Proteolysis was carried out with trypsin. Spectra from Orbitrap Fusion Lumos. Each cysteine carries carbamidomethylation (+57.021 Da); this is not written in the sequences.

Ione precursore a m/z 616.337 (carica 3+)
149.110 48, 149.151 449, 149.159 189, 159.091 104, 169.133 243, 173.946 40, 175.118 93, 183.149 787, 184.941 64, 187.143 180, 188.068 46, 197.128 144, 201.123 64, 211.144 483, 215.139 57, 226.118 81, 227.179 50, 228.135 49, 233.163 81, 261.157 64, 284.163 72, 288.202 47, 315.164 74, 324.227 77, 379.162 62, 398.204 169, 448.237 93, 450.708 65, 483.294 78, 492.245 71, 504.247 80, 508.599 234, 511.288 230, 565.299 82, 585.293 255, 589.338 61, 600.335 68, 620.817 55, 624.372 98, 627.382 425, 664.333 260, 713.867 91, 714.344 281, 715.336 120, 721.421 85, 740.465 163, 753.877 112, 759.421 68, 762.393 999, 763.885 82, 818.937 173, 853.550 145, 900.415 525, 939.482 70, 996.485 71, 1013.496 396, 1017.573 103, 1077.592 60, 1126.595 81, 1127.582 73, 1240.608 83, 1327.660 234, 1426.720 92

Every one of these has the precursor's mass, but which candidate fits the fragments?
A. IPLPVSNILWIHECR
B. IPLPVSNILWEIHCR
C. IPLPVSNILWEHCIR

Option C. Matched b and y ions per candidate: 17 for A, 18 for B and 20 for C.

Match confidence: almost certain, 99%
Fragment assignments: Imm-W 159.091 | int(PV-CO) 169.133 | y1 175.118 | a2 183.149 | int(PV) 197.128 | b2 211.144 | int(NI) 228.135 | int(PVS) 284.163 | y2 288.202 | int(SNI) 315.164 | b3 324.227 | int(PVSN) 398.204 | y3 448.237 | y6++ 450.708 | y12+++ 508.599 | int(PVSNI) 511.288 | y4 585.293 | y9++ 620.817 | int(PVSNIL) 624.372 | y10++ 664.333 | y11++ 713.867 | y5 714.344 | b7 721.421 | y12-NH3++ 753.877 | y12++ 762.393 | y13++ 818.937 | y6 900.415 | y7-NH3 996.485 | y7 1013.496 | y8 1126.595 | y9 1240.608 | y10 1327.660 | y11 1426.720
Likely interfering peptide: SGAYLIPLLER, 2+, precursor 616.35. Ions: b4 379.162 | b5 492.245 | y5 627.382 | y6 740.465 | y7 853.550